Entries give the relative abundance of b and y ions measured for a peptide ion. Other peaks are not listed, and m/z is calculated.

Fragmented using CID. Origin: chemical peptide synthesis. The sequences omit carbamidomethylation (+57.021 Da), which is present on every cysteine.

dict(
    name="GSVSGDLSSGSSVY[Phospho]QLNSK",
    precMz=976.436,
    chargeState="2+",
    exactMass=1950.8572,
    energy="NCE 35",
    ions=[(331.1612, 4, "b4"), (348.1878, 14, "y3"), (461.2718, 13, "y4"), (503.2096, 6, "b6"), (553.2499, 2, "y9++"), (589.3304, 23, "y5"), (616.2937, 15, "b7"), (668.7927, 2, "y12++"), (703.3257, 13, "b8"), (725.3347, 2, "y13++"), (782.8481, 2, "y14++"), (790.3577, 9, "b9"), (811.3589, 20, "y15++"), (832.3600, 88, "y6"), (847.3792, 5, "b10"), (854.8749, 36, "y16++"), (904.4091, 13, "y17++"), (931.4285, 22, "y7"), (934.4113, 19, "b11"), (947.9251, 5, "y18++"), (1018.4605, 48, "y8"), (1021.4432, 6, "b12"), (1105.4926, 30, "y9"), (1120.5117, 18, "b13"), (1162.5140, 64, "y10"), (1249.5460, 81, "y11"), (1336.5780, 100, "y12"), (1363.5414, 20, "b14"), (1449.6621, 31, "y13"), (1491.5999, 11, "b15"), (1564.6891, 6, "y14"), (1604.6840, 14, "b16"), (1621.7106, 7, "y15"), (1708.7426, 3, "y16"), (1718.7269, 12, "b17"), (1805.7589, 3, "b18")]
)

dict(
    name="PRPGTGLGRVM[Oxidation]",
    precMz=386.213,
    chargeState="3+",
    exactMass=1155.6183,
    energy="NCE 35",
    ions=[(166.0532, 4, "y1"), (239.6257, 3, "y4++"), (254.1611, 17, "b2"), (255.1452, 7, "b5++"), (265.1216, 3, "y2"), (283.6559, 12, "b6++"), (296.1678, 17, "y5++"), (324.6785, 9, "y6++"), (340.1979, 57, "b7++"), (368.7086, 5, "b8++"), (375.2024, 1, "y7++"), (408.2354, 3, "b4"), (421.2228, 4, "y3"), (446.7592, 7, "b9++"), (452.2395, 26, "y9++"), (478.2442, 100, "y4"), (496.2934, 5, "b10++"), (509.2831, 10, "b5"), (530.2900, 4, "y10++"), (566.3045, 24, "b6"), (591.3283, 7, "y5"), (648.3497, 5, "y6")]
)

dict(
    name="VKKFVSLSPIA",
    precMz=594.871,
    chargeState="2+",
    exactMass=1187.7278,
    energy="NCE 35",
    ions=[(203.1390, 3, "y2"), (228.1707, 8, "b2"), (300.1918, 45, "y3"), (356.2656, 4, "b3"), (387.2238, 37, "y4"), (401.7629, 1, "b7++"), (445.2789, 6, "b8++"), (481.2895, 7, "y9++"), (493.8053, 26, "b9++"), (500.3079, 4, "y5"), (503.3340, 16, "b4"), (545.3370, 15, "y10++"), (550.3474, 100, "b10++"), (587.3399, 8, "y6"), (602.4025, 24, "b5"), (686.4083, 5, "y7"), (689.4344, 9, "b6"), (802.5186, 64, "b7"), (833.4767, 5, "y8"), (889.5505, 73, "b8"), (961.5717, 27, "y9"), (986.6033, 2, "b9")]
)

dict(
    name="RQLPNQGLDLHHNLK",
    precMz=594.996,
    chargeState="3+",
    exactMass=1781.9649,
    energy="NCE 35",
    ions=[(199.6292, 2, "b3++"), (260.1969, 5, "y2"), (285.1670, 4, "b2"), (305.1770, 4, "b5++"), (324.6824, 13, "y5++"), (369.2063, 9, "b6++"), (374.2398, 15, "y3"), (381.2245, 22, "y6++"), (398.2510, 58, "b3"), (438.7379, 9, "y7++"), (454.2591, 9, "b8++"), (495.3038, 13, "b4"), (511.2987, 42, "y4"), (523.7907, 11, "y9++"), (568.3146, 9, "b10++"), (587.8200, 11, "y10++"), (609.3467, 20, "b5"), (636.8440, 29, "b11++"), (644.8415, 4, "y11++"), (648.3576, 34, "y5"), (693.3679, 15, "y12++"), (705.3735, 24, "b12++"), (737.4053, 11, "b6"), (749.9099, 5, "y13++"), (761.4417, 21, "y6"), (762.3950, 60, "b13++"), (794.4268, 21, "b7"), (813.9391, 4, "y14++"), (818.9370, 100, "b14++"), (876.4686, 33, "y7"), (907.5108, 9, "b8"), (989.5527, 7, "y8"), (1022.5378, 33, "b9"), (1046.5741, 10, "y9"), (1135.6218, 12, "b10"), (1272.6808, 5, "b11")]
)

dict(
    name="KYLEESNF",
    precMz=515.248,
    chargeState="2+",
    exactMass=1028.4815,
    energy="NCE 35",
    ions=[(166.0863, 28, "y1"), (280.1292, 16, "y2"), (292.1656, 8, "b2"), (332.1711, 3, "b5++"), (367.1612, 35, "y3"), (375.6871, 1, "b6++"), (405.2496, 42, "b3"), (432.7085, 6, "b7++"), (496.2038, 35, "y4"), (534.2922, 47, "b4"), (625.2464, 32, "y5"), (663.3348, 63, "b5"), (738.3304, 10, "y6"), (750.3668, 29, "b6"), (864.4098, 100, "b7"), (901.3938, 1, "y7")]
)

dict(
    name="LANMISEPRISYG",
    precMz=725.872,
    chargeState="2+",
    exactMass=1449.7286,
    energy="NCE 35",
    ions=[(239.1026, 3, "y2"), (299.1714, 6, "b3"), (326.1347, 2, "y3"), (430.2119, 13, "b4"), (439.2187, 1, "y4"), (454.7273, 1, "y8++"), (511.2693, 1, "y9++"), (543.2960, 26, "b5"), (563.3079, 2, "b10++"), (576.7896, 1, "y10++"), (595.3198, 4, "y5"), (606.8239, 4, "b11++"), (630.3279, 9, "b6"), (633.8110, 10, "y11++"), (669.3295, 4, "y12++"), (688.3556, 23, "b12++"), (692.3726, 68, "y6"), (759.3705, 9, "b7"), (821.4152, 23, "y7"), (908.4472, 100, "y8"), (1012.5244, 3, "b9"), (1021.5313, 30, "y9"), (1125.6085, 7, "b10"), (1152.5718, 5, "y10"), (1212.6405, 7, "b11"), (1266.6147, 2, "y11")]
)

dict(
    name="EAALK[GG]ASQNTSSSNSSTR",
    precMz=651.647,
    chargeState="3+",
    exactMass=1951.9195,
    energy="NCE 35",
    ions=[(201.0870, 2, "b2"), (272.1241, 5, "b3"), (276.1666, 3, "y2"), (314.1767, 13, "b5++"), (326.1565, 2, "y6++"), (363.1987, 10, "y3"), (369.6725, 6, "y7++"), (385.2082, 6, "b4"), (413.1885, 7, "y8++"), (450.2307, 16, "y4"), (457.2405, 2, "b8++"), (463.7123, 4, "y9++"), (514.2620, 3, "b9++"), (520.7338, 10, "y10++"), (564.2736, 32, "y5"), (584.7631, 11, "y11++"), (608.3018, 14, "b11++"), (627.3461, 21, "b5"), (628.2791, 78, "y12++"), (663.7977, 31, "y13++"), (695.3339, 4, "b13++"), (698.3832, 9, "b6"), (738.3376, 61, "y7"), (752.3553, 4, "b14++"), (785.4152, 100, "b7"), (795.8713, 5, "b15++"), (825.3697, 57, "y8"), (839.3874, 1, "b16++"), (841.4086, 27, "y15++"), (876.9272, 37, "y16++"), (889.9112, 2, "b17++"), (913.4738, 5, "b8"), (926.4174, 10, "y9"), (1040.4603, 8, "y10")]
)

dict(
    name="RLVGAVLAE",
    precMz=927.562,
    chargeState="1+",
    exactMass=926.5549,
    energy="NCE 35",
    ions=[(270.1924, 2, "b2"), (369.2609, 5, "b3"), (426.2823, 6, "b4"), (497.3195, 14, "b5"), (596.3879, 15, "b6"), (658.3770, 2, "y7"), (709.4719, 32, "b7"), (771.4611, 5, "y8"), (780.5090, 100, "b8")]
)

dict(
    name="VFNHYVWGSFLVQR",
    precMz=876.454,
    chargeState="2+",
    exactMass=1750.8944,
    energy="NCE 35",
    ions=[(303.1775, 6, "y2"), (361.1870, 2, "b3"), (402.2459, 9, "y3"), (403.7296, 4, "y7++"), (496.7693, 6, "y8++"), (498.2459, 23, "b4"), (502.2429, 4, "b8++"), (515.3300, 13, "y4"), (545.7589, 4, "b9++"), (546.3035, 4, "y9++"), (627.8351, 9, "y10++"), (661.3093, 43, "b5"), (662.3984, 19, "y5"), (675.8351, 6, "b11++"), (696.3646, 26, "y11++"), (725.3693, 13, "b12++"), (749.4304, 17, "y6"), (753.3860, 34, "y12++"), (760.3777, 49, "b6"), (789.3986, 15, "b13++"), (806.4519, 55, "y7"), (826.9202, 15, "y13++"), (946.4570, 23, "b7"), (992.5312, 100, "y8"), (1003.4785, 9, "b8"), (1090.5105, 4, "b9"), (1091.5996, 79, "y9"), (1237.5789, 4, "b10"), (1254.6630, 43, "y10"), (1350.6630, 9, "b11"), (1391.7219, 6, "y11"), (1449.7313, 11, "b12"), (1505.7648, 4, "y12"), (1577.7899, 4, "b13")]
)

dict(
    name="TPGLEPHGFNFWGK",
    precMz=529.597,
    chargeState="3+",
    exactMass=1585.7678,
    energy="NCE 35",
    ions=[(199.1077, 3, "b2"), (366.6874, 4, "b7++"), (369.2133, 2, "b4"), (395.1981, 1, "b8++"), (496.7405, 100, "y8++"), (498.2558, 14, "b5"), (537.2820, 9, "y4"), (545.2668, 27, "y9++"), (609.7881, 2, "y10++"), (651.3250, 2, "y5"), (666.3302, 5, "y11++"), (694.8409, 69, "y12++"), (720.8384, 2, "b13++"), (743.3673, 16, "y13++"), (798.3933, 1, "y6"), (855.4148, 10, "y7"), (1089.5265, 1, "y9")]
)